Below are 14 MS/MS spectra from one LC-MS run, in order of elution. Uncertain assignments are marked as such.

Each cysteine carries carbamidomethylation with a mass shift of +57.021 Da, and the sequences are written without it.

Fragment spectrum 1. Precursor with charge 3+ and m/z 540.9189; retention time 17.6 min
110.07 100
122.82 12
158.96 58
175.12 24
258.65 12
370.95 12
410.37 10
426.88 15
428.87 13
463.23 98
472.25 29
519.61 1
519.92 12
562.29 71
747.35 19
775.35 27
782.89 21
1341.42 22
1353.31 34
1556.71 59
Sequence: RLSDSSEM[Oxidation]HVSSNR
Certainty: very likely
Modified residues: oxidation on M8
Elemental formula: C62H105N23O26S
Share of listed intensity explained: 57%
Precursor neutral mass: 1619.735 Da
Order not shown by the fragments: R1-D4, S5-E7, M8-H9, S11-N13
Peak annotations: 110.07 = imm(H); 175.12 = y1; 463.23 = y4; 472.25 = b4; 562.29 = y5; 747.35 = a7; 775.35 = b7

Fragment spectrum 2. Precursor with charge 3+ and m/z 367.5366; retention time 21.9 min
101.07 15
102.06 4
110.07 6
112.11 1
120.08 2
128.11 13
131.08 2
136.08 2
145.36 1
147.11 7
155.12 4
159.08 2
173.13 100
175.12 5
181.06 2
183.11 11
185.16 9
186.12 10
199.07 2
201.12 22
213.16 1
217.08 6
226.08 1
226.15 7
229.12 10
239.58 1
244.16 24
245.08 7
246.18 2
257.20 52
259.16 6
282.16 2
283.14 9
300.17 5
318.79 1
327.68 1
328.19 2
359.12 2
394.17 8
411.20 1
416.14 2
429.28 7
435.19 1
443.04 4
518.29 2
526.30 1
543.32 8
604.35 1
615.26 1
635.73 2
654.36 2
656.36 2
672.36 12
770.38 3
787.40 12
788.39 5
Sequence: TVLDENGKPK
Certainty: near certain
Modified residues: none
Elemental formula: C47H81N13O17
Share of listed intensity explained: 62%
Precursor neutral mass: 1099.588 Da
Order not shown by the fragments: T1-V2, G7-K8
Peak annotations: 102.06 = imm(E); 147.11 = y1; 173.13 = a2; 183.11 = b2-H2O; 185.16 = internal VL-CO; 186.12 = internal GK; 201.12 = b2; 213.16 = internal VL; 217.08 = internal DE-CO; 226.15 = y2-H2O; 229.12 = internal LD; 244.16 = y2; 245.08 = internal DE; 300.17 = internal NGK; 327.68 = y6-H2O 2+; 359.12 = internal DEN; 416.14 = internal DENG; 429.28 = y4; 526.30 = y5-NH3; 543.32 = y5; 672.36 = y6; 787.40 = y7

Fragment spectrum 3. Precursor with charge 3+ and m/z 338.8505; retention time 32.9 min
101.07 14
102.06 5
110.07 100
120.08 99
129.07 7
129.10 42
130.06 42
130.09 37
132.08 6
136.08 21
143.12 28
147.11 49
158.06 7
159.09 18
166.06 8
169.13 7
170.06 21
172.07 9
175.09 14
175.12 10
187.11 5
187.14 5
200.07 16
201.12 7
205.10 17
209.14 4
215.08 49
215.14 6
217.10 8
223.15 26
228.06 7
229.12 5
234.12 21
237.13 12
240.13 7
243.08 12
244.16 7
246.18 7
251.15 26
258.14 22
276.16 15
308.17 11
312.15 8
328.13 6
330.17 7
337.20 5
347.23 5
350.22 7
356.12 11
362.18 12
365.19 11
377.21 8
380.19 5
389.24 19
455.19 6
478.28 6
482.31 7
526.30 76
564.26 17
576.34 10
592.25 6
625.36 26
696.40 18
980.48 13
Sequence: NFGAVHIEK
Certainty: near certain
Modified residues: none
Elemental formula: C46H71N13O13
Share of listed intensity explained: 61%
Precursor neutral mass: 1013.530 Da
Order not shown by the fragments: N1-F2
Peak annotations: 101.07 = internal GA-CO; 102.06 = imm(E); 110.07 = imm(H); 120.08 = imm(F); 129.07 = internal GA; 129.10 = y1-H2O; 130.09 = y1-NH3; 147.11 = y1; 205.10 = internal FG; 209.14 = internal VH-CO; 223.15 = internal HI-CO; 234.12 = a2; 237.13 = internal VH; 251.15 = internal HI; 258.14 = y2-H2O; 276.16 = y2; 308.17 = internal AVH; 350.22 = internal VHI; 362.18 = internal HIE-H2O; 365.19 = internal GAVH; 377.21 = y7 2+; 380.19 = internal HIE; 389.24 = y3; 526.30 = y4; 625.36 = y5; 696.40 = y6

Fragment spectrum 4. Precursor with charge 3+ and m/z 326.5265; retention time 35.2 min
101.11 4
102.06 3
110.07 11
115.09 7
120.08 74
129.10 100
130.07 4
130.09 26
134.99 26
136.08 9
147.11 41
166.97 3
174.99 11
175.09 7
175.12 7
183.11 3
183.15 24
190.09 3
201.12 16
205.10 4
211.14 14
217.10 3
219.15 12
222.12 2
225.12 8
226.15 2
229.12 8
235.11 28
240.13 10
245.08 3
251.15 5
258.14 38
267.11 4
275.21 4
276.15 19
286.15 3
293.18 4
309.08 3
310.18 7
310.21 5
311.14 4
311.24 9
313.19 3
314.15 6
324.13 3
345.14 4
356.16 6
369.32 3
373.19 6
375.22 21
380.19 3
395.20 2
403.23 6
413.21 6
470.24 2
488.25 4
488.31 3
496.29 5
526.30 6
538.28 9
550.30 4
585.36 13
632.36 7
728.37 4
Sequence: VFVDELKK
Certainty: very likely
Modified residues: none
Elemental formula: C46H76N10O13
Share of listed intensity explained: 39%
Precursor neutral mass: 976.558 Da
Order not shown by the fragments: V1-V3, D4-L6
Peak annotations: 101.11 = imm(K); 102.06 = imm(E); 120.08 = imm(F); 129.10 = y1-H2O; 130.09 = y1-NH3; 147.11 = y1; 219.15 = a2; 275.21 = y2; 632.36 = y5

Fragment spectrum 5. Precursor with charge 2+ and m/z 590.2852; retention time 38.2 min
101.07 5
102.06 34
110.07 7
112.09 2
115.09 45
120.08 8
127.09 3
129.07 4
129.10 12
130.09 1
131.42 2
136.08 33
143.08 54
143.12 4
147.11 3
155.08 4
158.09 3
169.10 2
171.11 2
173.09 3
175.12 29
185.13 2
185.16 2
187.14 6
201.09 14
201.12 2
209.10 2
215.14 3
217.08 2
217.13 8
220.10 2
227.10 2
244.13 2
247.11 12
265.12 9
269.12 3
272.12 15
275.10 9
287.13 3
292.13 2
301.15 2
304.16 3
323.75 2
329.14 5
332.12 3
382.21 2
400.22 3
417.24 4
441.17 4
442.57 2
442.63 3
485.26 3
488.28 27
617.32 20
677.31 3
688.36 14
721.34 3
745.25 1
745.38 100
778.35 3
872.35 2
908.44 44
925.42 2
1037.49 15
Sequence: AEAYGVVGDNGK
Certainty: very likely
Modified residues: none
Elemental formula: C50H78N14O19
Share of listed intensity explained: 45%
Precursor neutral mass: 1178.556 Da
Order not shown by the fragments: A1-E2, V6-G11
Peak annotations: 102.06 = imm(E); 129.10 = y1-H2O; 130.09 = y1-NH3; 136.08 = imm(Y); 147.11 = y1; 173.09 = a2; 201.09 = b2; 244.13 = a3; 272.12 = b3; 292.13 = internal AYG; 301.15 = y3-NH3; 688.36 = y7; 745.38 = y8; 908.44 = y9

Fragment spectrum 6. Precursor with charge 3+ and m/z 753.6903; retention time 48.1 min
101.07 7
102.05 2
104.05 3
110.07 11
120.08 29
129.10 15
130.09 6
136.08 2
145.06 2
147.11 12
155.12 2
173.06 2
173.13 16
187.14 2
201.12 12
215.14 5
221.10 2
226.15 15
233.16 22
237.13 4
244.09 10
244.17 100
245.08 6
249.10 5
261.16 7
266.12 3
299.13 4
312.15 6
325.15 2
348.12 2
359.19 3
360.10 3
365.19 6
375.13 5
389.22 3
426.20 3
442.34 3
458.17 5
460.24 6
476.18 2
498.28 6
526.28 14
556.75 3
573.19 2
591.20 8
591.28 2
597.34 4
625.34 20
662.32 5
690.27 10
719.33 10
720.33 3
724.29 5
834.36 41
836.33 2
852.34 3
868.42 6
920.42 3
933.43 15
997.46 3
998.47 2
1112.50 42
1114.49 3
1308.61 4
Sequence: FIQHVQDEDLTVDGAMTDPK
Certainty: near certain
Modified residues: none
Elemental formula: C97H151N25O35S
Share of listed intensity explained: 87%
Precursor neutral mass: 2258.049 Da
Order not shown by the fragments: F1-I2, Q6-D7, L10-T11
Peak annotations: 101.07 = imm(Q); 102.05 = imm(E); 104.05 = imm(M); 110.07 = imm(H); 120.08 = imm(F); 129.10 = y1-H2O; 130.09 = y1-NH3; 145.06 = internal DG-CO; 147.11 = y1; 173.06 = internal DG; 173.13 = internal TV-CO; 187.14 = internal LT-CO; 201.12 = internal TV; 215.14 = internal LT; 226.15 = y2-H2O; 233.16 = a2; 237.13 = internal HV; 244.09 = internal QD; 244.17 = y2; 245.08 = internal DE; 261.16 = b2; 266.12 = internal QH; 359.19 = y3; 360.10 = internal DED; 365.19 = internal QHV; 375.13 = internal DGAM; 389.22 = b3; 426.20 = b7-NH3 2+; 460.24 = y4; 498.28 = a4; 526.28 = b4; 556.75 = b9 2+; 591.28 = y5; 597.34 = a5; 625.34 = b5; 662.32 = y6; 719.33 = y7; 834.36 = y8; 868.42 = b7; 933.43 = y9; 997.46 = b8; 1112.50 = b9; 1308.61 = b11-H2O

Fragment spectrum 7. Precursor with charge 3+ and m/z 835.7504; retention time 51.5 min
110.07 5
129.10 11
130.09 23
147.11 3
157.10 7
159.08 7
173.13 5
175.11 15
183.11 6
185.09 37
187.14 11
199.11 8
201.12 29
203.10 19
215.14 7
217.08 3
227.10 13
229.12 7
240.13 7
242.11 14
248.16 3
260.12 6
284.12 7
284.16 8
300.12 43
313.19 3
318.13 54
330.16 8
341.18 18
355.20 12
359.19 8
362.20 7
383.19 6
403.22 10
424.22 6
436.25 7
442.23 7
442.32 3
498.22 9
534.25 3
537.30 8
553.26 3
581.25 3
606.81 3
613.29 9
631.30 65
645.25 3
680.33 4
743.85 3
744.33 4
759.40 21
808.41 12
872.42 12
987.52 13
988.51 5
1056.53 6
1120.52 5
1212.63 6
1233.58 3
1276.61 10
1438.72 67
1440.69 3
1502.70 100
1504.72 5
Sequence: TTDITGTVTLPEGVDM[Oxidation]VKPGDNTK
Certainty: near certain
Modified residues: oxidation on M16
Elemental formula: C105H177N27O41S
Share of listed intensity explained: 73%
Precursor neutral mass: 2504.229 Da
Order not shown by the fragments: I4-T9, P11-E12, G13-V14, D15-V17, G20-D21
Peak annotations: 129.10 = y1-H2O; 130.09 = y1-NH3; 147.11 = y1; 157.10 = internal GV; 159.08 = internal TG; 173.13 = internal TV-CO; 175.11 = a2; 183.11 = internal TV-H2O; 185.09 = b2-H2O; 187.14 = internal IT-CO; 199.11 = internal PE-CO; 201.12 = internal TV; 203.10 = b2; 215.14 = internal IT; 217.08 = internal TD; 227.10 = internal PE; 229.12 = internal DI; 242.11 = internal TGT-H2O; 248.16 = y2; 260.12 = internal TGT; 284.12 = internal PEG; 300.12 = b3-H2O; 318.13 = b3; 330.16 = internal TDI; 359.19 = internal TGTV; 362.20 = y3; 383.19 = internal PEGV; 498.22 = internal PEGVD; 534.25 = y5; 613.29 = y6-H2O; 631.30 = y6; 645.25 = internal PEGVDM[Oxidation]; 759.40 = y7; 808.41 = y15 2+; 1056.53 = y10-CH4SO; 1120.52 = y10; 1212.63 = y12-CH4SO; 1276.61 = y12; 1502.70 = y14

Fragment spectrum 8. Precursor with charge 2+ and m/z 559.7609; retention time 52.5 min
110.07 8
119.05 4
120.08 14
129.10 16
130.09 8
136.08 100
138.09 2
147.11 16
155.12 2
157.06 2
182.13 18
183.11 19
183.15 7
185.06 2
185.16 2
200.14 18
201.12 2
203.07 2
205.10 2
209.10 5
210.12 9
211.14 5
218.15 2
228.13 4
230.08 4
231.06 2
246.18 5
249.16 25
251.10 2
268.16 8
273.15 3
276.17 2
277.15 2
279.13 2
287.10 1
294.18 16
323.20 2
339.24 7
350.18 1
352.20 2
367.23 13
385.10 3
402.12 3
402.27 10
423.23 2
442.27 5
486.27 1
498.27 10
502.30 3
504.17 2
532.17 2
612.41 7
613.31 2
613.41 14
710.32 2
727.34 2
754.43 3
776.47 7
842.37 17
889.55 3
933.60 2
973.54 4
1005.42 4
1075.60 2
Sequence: LYDNDGFFK
Certainty: near certain
Modified residues: none
Elemental formula: C53H71N11O16
Share of listed intensity explained: 52%
Precursor neutral mass: 1117.507 Da
Order not shown by the fragments: G6-F7
Peak annotations: 120.08 = imm(F); 129.10 = y1-H2O; 130.09 = y1-NH3; 136.08 = imm(Y); 147.11 = y1; 205.10 = internal GF; 230.08 = internal DN; 249.16 = a2; 276.17 = y2-H2O; 277.15 = b2; 287.10 = internal NDG; 294.18 = y2; 402.12 = internal DNDG; 498.27 = y4; 613.31 = y5; 710.32 = y6-NH3; 727.34 = y6; 842.37 = y7; 1005.42 = y8

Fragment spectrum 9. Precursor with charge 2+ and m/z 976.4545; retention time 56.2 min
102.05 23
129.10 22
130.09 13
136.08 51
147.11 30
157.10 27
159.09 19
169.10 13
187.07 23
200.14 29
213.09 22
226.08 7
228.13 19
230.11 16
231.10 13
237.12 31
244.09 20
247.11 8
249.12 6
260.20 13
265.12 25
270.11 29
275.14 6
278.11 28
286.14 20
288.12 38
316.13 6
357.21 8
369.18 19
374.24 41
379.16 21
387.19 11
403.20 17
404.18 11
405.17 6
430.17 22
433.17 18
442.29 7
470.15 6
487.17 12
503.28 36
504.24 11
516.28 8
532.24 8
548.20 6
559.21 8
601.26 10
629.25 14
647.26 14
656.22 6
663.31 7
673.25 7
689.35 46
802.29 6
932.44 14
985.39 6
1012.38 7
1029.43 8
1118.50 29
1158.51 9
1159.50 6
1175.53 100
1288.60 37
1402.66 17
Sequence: VGETYNIGGENEWENIK
Certainty: near certain
Modified residues: none
Elemental formula: C85H126N22O31
Share of listed intensity explained: 81%
Precursor neutral mass: 1950.894 Da
Order not shown by the fragments: V1-G2, G9-E10, N11-E12
Peak annotations: 102.05 = imm(E); 129.10 = a2; 130.09 = y1-NH3; 136.08 = imm(Y); 147.11 = y1; 157.10 = b2; 159.09 = imm(W); 187.07 = internal GE; 200.14 = internal NI-CO; 213.09 = internal ET-H2O; 226.08 = internal EN-H2O; 228.13 = internal NI; 231.10 = internal ET; 237.12 = internal TY-CO; 244.09 = internal EN; 247.11 = internal TY-H2O; 260.20 = y2; 265.12 = internal TY; 270.11 = internal GET-H2O; 278.11 = internal YN; 286.14 = b3; 288.12 = internal GET; 316.13 = internal EW; 357.21 = y3-NH3; 369.18 = b4-H2O; 374.24 = y3; 379.16 = internal TYN; 387.19 = b4; 430.17 = internal NEW; 503.28 = y4; 532.24 = b5-H2O; 559.21 = internal ENEW; 647.26 = b6-NH3; 689.35 = y5; 932.44 = y7; 1118.50 = y9; 1158.51 = y10-NH3; 1175.53 = y10; 1288.60 = y11; 1402.66 = y12

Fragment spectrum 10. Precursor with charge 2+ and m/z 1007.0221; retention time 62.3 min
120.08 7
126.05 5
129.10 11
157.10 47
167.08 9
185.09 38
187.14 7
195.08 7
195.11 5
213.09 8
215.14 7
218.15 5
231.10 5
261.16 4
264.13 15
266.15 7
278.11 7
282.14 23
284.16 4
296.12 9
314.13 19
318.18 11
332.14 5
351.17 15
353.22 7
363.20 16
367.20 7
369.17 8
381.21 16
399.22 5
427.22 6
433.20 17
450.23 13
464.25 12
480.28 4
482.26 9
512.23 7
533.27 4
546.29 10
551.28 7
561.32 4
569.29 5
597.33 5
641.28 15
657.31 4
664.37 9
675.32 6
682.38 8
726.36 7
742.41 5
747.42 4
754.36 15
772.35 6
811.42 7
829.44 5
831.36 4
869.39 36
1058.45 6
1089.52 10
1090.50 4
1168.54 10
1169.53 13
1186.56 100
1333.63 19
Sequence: ETTIFATNTSSLSVTEIAK
Certainty: very likely
Modified residues: none
Elemental formula: C87H145N21O33
Share of listed intensity explained: 10%
Precursor neutral mass: 2012.030 Da
Order not shown by the fragments: E1-T2, I4-L12, S13-V14, T15-I17, A18-K19
Peak annotations: 120.08 = imm(F); 129.10 = y1-H2O; 213.09 = b2-H2O; 218.15 = y2; 231.10 = b2; 314.13 = b3-H2O; 332.14 = b3; 427.22 = b4-H2O; 561.32 = y5; 747.42 = y7

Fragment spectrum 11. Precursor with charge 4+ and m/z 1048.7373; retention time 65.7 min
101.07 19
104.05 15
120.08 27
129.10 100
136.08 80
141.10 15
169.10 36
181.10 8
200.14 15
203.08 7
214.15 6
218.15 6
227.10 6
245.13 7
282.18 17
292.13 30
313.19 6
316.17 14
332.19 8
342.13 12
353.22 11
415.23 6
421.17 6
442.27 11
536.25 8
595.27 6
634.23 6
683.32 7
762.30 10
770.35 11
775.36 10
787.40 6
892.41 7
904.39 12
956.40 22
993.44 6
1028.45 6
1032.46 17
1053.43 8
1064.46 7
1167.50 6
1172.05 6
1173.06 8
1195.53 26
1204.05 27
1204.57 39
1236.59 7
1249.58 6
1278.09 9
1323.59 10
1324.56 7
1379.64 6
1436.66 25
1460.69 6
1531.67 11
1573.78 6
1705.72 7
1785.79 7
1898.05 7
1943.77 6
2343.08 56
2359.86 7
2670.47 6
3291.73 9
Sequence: AAKPEDYEQYQLMAFPAIAGEVTHGSSAATTGESFGM[Oxidation]NAK
Certainty: very likely
Modified residues: oxidation on M37
Elemental formula: C182H275N47O63S2
Share of listed intensity explained: 65%
Precursor neutral mass: 4190.920 Da
Order not shown by the fragments: A1-Y7, M13-F15, P16-H24, G25-T31, G32-E33, G36-M37, A39-K40
Peak annotations: 101.07 = imm(Q); 104.05 = imm(M); 120.08 = imm(F); 129.10 = y1-H2O; 136.08 = imm(Y); 200.14 = y2-H2O; 218.15 = y2; 282.18 = internal PAI; 292.13 = internal SFG; 313.19 = internal AIAG; 316.17 = internal LMA; 332.19 = y3; 342.13 = internal PED; 353.22 = internal PAIA; 415.23 = y4-CH4SO; 421.17 = internal YEQ; 536.25 = y5; 595.27 = b6-NH3; 634.23 = internal PEDYE; 683.32 = y6; 762.30 = internal PEDYEQ; 770.35 = y7; 775.36 = b7; 892.41 = y9-CH4SO; 904.39 = b8; 956.40 = y9; 1032.46 = b9; 1195.53 = b10; 1204.05 = y25 2+; 1236.59 = y13-CH4SO; 1323.59 = b11; 1436.66 = b12; 1531.67 = y16; 1785.79 = b15

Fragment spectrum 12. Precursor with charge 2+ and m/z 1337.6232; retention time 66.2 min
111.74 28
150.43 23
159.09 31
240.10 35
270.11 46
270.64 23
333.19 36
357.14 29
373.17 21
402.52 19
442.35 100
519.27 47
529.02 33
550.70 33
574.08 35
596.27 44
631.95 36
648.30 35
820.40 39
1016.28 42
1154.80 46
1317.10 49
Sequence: SPGDSGLQQDAQIQQAETATEWWK
Certainty: toss-up
Precursor neutral mass: 2673.232 Da
Peak annotations: 159.09 = imm(W); 270.11 = internal PGD; 333.19 = y2; 357.14 = b4; 519.27 = y3; 596.27 = b7-H2O; 648.30 = y4; 820.40 = y6

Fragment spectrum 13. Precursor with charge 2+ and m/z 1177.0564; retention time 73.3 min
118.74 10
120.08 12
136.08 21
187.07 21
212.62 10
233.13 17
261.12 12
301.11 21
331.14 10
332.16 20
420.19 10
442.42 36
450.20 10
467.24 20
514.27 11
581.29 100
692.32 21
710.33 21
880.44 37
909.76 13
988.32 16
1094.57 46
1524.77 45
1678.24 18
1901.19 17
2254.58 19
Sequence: GENFSYMPYAVTLGIEPSSYK
Certainty: very likely
Modified residues: none
Elemental formula: C108H157N23O34S
Share of listed intensity explained: 58%
Precursor neutral mass: 2352.098 Da
Order not shown by the fragments: G1-E2, F4-V11, T12-L13, G14-I15, P17-K21
Peak annotations: 120.08 = imm(F); 136.08 = imm(Y); 187.07 = b2; 233.13 = internal PY-CO; 261.12 = internal PY; 301.11 = b3; 332.16 = internal PYA; 581.29 = y5; 692.32 = y6-H2O; 710.33 = y6; 880.44 = y8; 1094.57 = y10

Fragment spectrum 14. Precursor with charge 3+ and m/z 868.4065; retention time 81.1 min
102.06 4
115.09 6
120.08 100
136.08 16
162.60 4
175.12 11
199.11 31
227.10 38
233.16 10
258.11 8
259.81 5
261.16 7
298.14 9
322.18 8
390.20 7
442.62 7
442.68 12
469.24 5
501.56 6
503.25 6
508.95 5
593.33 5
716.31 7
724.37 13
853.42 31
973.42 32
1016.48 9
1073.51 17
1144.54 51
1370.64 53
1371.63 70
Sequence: DNKDTAAAADFLPEAGYEMSALFR
Certainty: very likely
Modified residues: none
Elemental formula: C114H171N29O39S
Share of listed intensity explained: 78%
Precursor neutral mass: 2602.198 Da
Order not shown by the fragments: D1-A7, A8-D10, F11-L12, P13-E14, S20-L22
Peak annotations: 102.06 = imm(E); 120.08 = imm(F); 136.08 = imm(Y); 175.12 = y1; 199.11 = internal PE-CO; 227.10 = internal PE; 233.16 = internal FL-CO; 258.11 = internal AAD; 261.16 = internal FL; 298.14 = internal PEA; 322.18 = y2; 593.33 = y5; 716.31 = b7; 724.37 = y6; 853.42 = y7; 973.42 = b10; 1016.48 = y8; 1073.51 = y9; 1144.54 = y10; 1370.64 = y12

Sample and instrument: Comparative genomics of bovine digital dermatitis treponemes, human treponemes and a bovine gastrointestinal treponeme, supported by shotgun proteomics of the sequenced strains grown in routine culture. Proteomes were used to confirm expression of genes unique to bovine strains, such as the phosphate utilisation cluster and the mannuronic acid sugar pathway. Experimental condition: material: cell pellet. Cleaved with trypsin. Which instrument? Q Exactive.